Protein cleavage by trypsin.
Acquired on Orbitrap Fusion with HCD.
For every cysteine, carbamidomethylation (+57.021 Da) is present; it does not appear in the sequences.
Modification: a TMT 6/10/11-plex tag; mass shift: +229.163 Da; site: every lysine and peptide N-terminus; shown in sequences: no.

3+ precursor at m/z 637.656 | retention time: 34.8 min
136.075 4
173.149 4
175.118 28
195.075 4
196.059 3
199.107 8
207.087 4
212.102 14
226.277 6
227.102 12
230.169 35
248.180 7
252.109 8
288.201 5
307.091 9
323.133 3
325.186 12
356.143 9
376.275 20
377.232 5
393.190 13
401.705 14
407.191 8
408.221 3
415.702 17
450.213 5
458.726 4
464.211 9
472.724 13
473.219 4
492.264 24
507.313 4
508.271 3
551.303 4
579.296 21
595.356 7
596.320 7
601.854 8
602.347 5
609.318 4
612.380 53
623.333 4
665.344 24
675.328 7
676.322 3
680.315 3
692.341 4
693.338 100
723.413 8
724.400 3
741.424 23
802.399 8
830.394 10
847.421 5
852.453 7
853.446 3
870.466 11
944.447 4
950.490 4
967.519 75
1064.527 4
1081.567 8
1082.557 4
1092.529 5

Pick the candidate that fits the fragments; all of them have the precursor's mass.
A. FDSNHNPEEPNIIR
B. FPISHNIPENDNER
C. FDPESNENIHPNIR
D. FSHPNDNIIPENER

Candidate A: FDSNHNPEEPNIIR. Matched b and y ion counts: 14 for A, 2 for B, 4 for C and 3 for D.

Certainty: 99%
Peak identities:
693.34 b4
967.52 y8
612.38 y5
230.17 intact tag
175.12 y1
665.34 a4
492.26 b2
741.42 y6
579.30 b3
415.70 b5++
212.10 internal NP
472.72 b6++
227.10 internal PE
325.19 internal PNI
870.47 y7
830.39 b5
464.21 b6-NH3++
356.14 internal PEE
1081.57 y9
802.40 a5
407.19 b5-NH3++
252.11 internal NH
723.41 y6-H2O
199.11 internal PE-CO
675.33 b4-H2O
595.36 y5-NH3
852.45 y7-H2O
288.20 y2
950.49 y8-NH3
944.45 b6
551.30 a3
1064.53 y9-NH3
724.40 y6-NH3
853.45 y7-NH3